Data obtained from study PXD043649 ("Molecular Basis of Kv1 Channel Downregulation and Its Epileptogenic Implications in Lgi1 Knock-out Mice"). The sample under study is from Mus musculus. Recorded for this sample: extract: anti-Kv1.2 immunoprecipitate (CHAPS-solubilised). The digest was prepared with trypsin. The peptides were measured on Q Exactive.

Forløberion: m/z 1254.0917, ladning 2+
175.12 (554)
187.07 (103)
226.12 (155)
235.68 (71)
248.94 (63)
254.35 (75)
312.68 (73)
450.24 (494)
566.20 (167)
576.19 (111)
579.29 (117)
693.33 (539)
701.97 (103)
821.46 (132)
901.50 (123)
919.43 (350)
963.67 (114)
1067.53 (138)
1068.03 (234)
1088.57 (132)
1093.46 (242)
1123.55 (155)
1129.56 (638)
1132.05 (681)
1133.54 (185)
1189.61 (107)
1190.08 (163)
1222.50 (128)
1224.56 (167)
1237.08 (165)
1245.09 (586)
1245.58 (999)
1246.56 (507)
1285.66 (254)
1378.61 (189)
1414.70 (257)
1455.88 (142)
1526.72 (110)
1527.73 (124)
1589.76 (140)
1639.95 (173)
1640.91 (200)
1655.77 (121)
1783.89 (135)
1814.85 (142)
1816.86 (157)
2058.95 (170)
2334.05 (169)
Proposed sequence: EDEGYIKEEERPLPENEFQR
Estimated probability: 0.99
Competing matches: none found
PTMs: none | Chemical formula: C108H163N29O40 | Calculated mass: 2506.1612 Da | Mass error: +3.0 ppm | Backbone bonds with an ion: 10 of 19 | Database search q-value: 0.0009 | Source protein: Potassium voltage-gated channel subfamily A member 2 (Kcna2, P63141) | Position in protein: 128-147 | Neutral mass: 2506.169 Da | Order not fixed by the main ion series: E1-D2, G4-E9, P12-L13, P14-E15, F18-Q19
Fragment ions: [(175.12, "y1"), (450.24, "y3"), (579.29, "y4"), (693.33, "y5"), (919.43, "y7"), (1129.56, "y9"), (1285.66, "y10"), (1414.70, "y11"), (1067.53, "y17²⁺"), (1132.05, "y18²⁺"), (1093.46, "b9"), (1222.50, "b10"), (1378.61, "b11"), (1814.85, "b15"), (1526.72, "y12-NH3"), (1655.77, "y13-NH3"), (1123.55, "y18-NH3²⁺"), (576.19, "b5-H2O"), (1245.09, "precursor-H2O²⁺"), (1245.58, "precursor-NH3²⁺"), (187.07, "int EG"), (1068.03, "y17²⁺+i"), (1527.73, "y12-NH3+i")]